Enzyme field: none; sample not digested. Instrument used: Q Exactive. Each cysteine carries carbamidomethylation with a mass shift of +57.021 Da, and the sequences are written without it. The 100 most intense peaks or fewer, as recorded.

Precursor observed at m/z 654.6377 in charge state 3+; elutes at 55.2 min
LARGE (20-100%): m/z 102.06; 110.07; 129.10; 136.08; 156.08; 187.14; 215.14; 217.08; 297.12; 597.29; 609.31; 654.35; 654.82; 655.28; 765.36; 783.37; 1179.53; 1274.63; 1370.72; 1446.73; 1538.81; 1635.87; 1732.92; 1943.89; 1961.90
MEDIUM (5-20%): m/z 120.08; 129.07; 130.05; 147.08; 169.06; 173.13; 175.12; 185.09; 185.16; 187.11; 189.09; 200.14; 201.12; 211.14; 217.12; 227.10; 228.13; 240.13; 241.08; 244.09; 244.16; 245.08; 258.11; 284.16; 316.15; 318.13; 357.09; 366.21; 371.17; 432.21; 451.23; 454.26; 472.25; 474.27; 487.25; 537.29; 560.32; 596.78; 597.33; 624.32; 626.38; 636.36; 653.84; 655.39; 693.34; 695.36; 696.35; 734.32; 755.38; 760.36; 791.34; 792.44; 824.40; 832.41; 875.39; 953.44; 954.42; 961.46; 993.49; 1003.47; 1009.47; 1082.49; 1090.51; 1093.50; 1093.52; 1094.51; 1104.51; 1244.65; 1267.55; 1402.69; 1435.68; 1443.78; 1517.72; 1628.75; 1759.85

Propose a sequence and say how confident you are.
RVSEHSSPEEEASPHQR
Est. probability: 0.99

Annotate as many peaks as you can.
102.06  imm. E
110.07  imm. H
120.08  b2-NH3(2+)
175.12  y1
472.25  b4
537.29  y4
609.31  b5
624.32  y5
695.36  y6
696.35  b6
755.38  a7
765.36  b7-H2O
783.37  b7
824.40  y7
953.44  y8
1009.47  b9
1082.49  y9
1179.53  y10
1267.55  b11
1961.90  precursor

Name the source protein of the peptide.
Protein phosphatase 1 regulatory subunit 1B (Ppp1r1b, Q60829), residues 40 to 56.

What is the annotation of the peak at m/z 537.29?
m/z 537.29 corresponds to y4, i.e. the last 4 residues (PHQR), charge 1+.

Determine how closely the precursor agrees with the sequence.
Referenced to the computed m/z of 654.6402, the error is -3.8 ppm.

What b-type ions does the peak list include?
b4, b5, b6, b7, b9 and b11.